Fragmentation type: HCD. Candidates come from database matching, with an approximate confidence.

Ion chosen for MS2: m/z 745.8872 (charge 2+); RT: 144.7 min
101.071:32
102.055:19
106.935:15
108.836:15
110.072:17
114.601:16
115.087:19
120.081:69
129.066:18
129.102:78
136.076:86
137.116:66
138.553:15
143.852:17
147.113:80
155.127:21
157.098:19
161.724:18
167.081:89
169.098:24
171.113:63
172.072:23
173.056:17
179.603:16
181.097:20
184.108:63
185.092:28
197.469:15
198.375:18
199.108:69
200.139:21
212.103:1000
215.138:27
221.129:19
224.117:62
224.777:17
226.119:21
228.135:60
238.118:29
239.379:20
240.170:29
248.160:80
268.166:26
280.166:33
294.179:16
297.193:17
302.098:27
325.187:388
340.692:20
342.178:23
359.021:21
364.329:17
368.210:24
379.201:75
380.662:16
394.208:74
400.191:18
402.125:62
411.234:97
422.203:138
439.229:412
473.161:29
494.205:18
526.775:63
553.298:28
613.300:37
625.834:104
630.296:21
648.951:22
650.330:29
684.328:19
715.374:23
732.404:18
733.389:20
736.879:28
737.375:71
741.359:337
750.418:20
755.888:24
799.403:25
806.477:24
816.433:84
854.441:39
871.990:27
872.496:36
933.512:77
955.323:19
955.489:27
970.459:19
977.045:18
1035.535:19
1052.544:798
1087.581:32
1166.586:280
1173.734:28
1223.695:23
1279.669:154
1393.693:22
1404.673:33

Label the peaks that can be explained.
  147.11 y1 +K
  248.16 y2 +T
  379.20 y3 +M
  613.30 y5 +SF
  741.36 y7 +GA
  854.44 y8 +I
  955.49 y9 +T
  1052.54 y10 +P
  526.78 y10^2+
  1166.59 y11 +N
  1279.67 y12 +I
  212.10 b2 +PN
  325.19 b3 +I
  439.23 b4 +N
  750.42 b7 +PTI
  129.10 y1-H2O
  422.20 b4-NH3
  732.40 b7-H2O
  733.39 b7-NH3
  184.11 a2
  297.19 a3
  411.23 a4
  736.88 precursor-H2O^2+
  737.38 precursor-NH3^2+
  101.07 int(GA-CO)
  129.07 int(GA)
  171.11 int(IG)
  181.10 int(PT-H2O)
  199.11 int(PT)
  200.14 int(NI-CO)
  215.14 int(TI)
  228.14 int(NI)
  342.18 int(NIN)
  120.08 imm(F)

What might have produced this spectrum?
PNINPTIGASFMTK (99%)

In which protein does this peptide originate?
Ras-related protein Rab-22A (RAB22A, Q9UL26), residues 32 to 45.

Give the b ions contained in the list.
b2, b3, b4 and b7.